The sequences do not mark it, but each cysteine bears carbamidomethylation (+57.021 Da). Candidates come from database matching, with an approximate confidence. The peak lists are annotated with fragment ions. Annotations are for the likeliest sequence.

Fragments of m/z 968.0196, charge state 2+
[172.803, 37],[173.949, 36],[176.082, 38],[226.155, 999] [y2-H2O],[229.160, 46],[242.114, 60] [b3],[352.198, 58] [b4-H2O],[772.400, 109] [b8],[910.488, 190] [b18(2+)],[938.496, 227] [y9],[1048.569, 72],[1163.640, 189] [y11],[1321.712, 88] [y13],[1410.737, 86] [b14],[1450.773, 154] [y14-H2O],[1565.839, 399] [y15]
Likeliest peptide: SGPKPFSAPKPQTSPSPKP (prob. 0.90)
Elemental formula: C88H139N23O26 | Theoretical neutral mass: 1934.0262 Da | Error: -0.8 ppm | Intensity explained: 92% | Bond coverage: 7 of 18 | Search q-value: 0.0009 | Source protein: Adenylyl cyclase-associated protein 1 (Cap1, P40124) | Precursor neutral mass: 1934.025 Da

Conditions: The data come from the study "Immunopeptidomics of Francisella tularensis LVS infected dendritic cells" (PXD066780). A protease was not used on the sample before the peptides were measured. Mass spectrometer: Q Exactive.